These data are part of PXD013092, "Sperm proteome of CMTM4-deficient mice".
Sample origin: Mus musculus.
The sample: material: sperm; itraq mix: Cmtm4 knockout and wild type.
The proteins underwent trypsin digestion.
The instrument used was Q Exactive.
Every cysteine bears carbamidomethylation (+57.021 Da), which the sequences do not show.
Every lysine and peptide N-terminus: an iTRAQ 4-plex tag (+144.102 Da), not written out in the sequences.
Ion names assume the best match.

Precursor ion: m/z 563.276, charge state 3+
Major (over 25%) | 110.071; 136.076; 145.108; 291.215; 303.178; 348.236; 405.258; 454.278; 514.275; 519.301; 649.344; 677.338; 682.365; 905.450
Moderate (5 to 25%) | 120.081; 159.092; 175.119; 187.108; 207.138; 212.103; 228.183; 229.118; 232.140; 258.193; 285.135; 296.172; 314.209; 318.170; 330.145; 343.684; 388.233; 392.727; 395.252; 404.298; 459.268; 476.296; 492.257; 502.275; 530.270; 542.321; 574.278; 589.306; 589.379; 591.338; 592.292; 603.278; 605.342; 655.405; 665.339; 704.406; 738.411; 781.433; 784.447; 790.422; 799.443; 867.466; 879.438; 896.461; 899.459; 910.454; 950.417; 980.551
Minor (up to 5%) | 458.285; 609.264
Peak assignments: 291.215 is y(1), 454.278 is y(2), 591.338 is y(3), 296.172 is y(3) 2+, 738.411 is y(4), 910.454 is y(6), 592.292 is b(4), 950.417 is b(7), 574.278 is b(4)-H2O, 110.071 is imm. H, 120.081 is imm. F, 136.076 is imm. Y, 159.092 is imm. W, 145.108 is cleaved tag
First choice: VCSTWGDFHYK
Probability correct: 99%
Alternatives: none in contention
Elemental formula: C72[13C]6H110N18[15N]2O20S
Matched intensity: 34%
Bonds covered: 6 of 10
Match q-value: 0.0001
Residues whose order the peaks leave open: V1-T4, G6-D7